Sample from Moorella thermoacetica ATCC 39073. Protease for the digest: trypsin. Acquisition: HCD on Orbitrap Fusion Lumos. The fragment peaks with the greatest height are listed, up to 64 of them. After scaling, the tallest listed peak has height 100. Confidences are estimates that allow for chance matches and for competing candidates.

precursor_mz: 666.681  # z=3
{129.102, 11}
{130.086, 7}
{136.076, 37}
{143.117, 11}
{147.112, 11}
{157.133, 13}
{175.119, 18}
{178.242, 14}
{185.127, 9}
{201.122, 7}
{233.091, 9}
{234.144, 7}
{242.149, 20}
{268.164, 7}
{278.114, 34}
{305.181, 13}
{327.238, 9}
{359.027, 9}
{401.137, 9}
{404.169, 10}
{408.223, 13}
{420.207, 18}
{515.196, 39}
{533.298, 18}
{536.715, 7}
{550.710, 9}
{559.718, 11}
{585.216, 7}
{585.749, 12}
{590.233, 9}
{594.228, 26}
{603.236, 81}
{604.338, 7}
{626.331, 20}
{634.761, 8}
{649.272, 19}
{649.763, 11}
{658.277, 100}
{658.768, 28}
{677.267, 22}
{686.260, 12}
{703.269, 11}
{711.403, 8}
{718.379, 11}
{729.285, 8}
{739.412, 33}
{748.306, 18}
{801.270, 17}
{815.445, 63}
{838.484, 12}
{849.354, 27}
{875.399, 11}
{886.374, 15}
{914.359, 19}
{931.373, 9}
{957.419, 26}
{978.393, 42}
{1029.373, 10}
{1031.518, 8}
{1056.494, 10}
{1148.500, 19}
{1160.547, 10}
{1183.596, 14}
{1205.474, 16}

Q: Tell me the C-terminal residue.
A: R = arginine.

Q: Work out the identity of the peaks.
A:
815.45  y8
739.41  b7
626.33  b6
533.30  y5
175.12  y1
1183.60  b11
408.22  y8^2
838.48  b8
718.38  y7
1160.55  y11
1031.52  y10
604.34  y6

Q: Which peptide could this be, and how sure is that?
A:
  RPSGEVLVESEPNASVTAR	0.99

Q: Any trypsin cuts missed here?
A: Count: 0.

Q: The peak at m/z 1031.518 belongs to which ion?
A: The m/z 1031.518 peak is y10, meaning the last 10 residues (SEPNASVTAR), charge 1+.

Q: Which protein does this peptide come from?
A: DUF1385 domain-containing protein (Moth_2398, Q2RFV9), residues 48 to 66 (shared; other genes: 3).

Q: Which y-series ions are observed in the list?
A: y1, y5, y6, y7, y8, y10 and y11.